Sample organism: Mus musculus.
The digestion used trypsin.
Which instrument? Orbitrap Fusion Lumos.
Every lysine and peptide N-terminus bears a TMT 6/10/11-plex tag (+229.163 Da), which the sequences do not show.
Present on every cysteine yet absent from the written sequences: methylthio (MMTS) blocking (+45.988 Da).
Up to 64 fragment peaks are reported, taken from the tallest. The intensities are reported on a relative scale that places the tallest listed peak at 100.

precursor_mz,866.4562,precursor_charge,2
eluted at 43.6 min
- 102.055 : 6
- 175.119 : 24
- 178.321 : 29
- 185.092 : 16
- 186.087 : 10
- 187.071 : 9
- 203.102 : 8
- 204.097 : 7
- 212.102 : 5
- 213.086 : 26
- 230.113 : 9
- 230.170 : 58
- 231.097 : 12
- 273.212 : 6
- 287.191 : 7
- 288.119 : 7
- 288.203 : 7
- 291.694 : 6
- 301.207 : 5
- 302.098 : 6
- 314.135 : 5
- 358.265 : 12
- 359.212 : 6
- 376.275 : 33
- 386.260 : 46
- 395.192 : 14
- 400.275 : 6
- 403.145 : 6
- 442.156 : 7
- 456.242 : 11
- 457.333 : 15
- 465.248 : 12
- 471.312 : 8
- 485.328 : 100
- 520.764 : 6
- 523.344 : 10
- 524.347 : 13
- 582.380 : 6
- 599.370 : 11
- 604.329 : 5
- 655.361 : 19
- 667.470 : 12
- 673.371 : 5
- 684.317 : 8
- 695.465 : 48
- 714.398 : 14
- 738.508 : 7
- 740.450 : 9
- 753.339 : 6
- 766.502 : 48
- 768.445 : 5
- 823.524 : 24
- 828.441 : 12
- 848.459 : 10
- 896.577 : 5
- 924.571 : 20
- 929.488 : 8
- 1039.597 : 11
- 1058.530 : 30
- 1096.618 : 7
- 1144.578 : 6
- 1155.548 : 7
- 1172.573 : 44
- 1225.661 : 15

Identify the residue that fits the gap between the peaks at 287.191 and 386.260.
Difference 99.069, in line with valine (V) (residue mass 99.068).

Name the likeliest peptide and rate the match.
GVVPLAGTDGETTTQG
Confidence in the match: high

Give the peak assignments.
102.055 is Imm-E; 186.087 is y2-H2O; 187.071 is y2-NH3; 204.097 is y2; 212.102 is internal AGT-H2O; 230.113 is internal AGT; 230.170 is cleaved tag; 287.191 is b1; 288.119 is y3-NH3; 302.098 is internal DGE; 358.265 is a2; 386.260 is b2; 403.145 is internal TDGE; 457.333 is a3; 485.328 is b3; 582.380 is b4; 667.470 is a5; 695.465 is b5; 738.508 is a6; 766.502 is b6; 823.524 is b7; 896.577 is a8; 924.571 is b8; 1039.597 is b9; 1096.618 is b10; 1225.661 is b11

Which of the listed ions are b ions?
b1, b2, b3, b4, b5, b6, b7, b8, b9, b10 and b11.

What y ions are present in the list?
y2.

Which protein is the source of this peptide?
Fructose-bisphosphate aldolase C (Aldoc, P05063), residues 112 to 127.

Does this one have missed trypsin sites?
The peptide contains none.